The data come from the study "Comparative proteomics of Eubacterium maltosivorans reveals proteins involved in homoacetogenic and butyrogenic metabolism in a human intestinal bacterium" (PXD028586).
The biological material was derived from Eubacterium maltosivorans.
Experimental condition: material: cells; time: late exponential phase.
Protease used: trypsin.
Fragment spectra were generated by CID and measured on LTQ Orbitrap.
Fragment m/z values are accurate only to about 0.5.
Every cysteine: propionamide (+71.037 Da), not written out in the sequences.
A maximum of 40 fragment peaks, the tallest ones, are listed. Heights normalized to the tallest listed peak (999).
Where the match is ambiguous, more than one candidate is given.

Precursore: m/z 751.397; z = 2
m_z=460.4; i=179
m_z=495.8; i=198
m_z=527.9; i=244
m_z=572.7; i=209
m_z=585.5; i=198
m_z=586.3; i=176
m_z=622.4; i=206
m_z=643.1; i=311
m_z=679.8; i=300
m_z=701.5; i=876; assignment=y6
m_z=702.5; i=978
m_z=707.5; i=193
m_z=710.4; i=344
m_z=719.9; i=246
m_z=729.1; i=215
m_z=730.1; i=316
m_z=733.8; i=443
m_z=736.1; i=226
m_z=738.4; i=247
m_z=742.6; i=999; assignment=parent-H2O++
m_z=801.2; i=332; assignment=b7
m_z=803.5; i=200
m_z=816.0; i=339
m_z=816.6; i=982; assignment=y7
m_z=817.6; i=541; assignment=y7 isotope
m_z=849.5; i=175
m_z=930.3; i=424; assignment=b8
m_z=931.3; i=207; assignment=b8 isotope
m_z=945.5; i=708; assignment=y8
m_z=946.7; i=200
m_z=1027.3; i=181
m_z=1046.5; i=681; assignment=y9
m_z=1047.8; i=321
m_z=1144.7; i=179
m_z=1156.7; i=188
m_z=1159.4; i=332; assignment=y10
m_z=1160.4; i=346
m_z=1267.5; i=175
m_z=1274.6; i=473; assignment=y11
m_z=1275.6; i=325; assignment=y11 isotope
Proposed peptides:
* VKDLTEN(deam)EVNALR, 0.95
Formula: C63H108N18O24
Calculated mass: 1500.7784 Da
Backbone bonds with an ion: 7 of 12
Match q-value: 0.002
From protein: Small ribosomal subunit protein uS13 (rpsM, A0A4P9C8H4)
Residues: 45-57
Species: Eubacterium maltosivorans
Residues the ladder does not order: V1-K2, V9-R13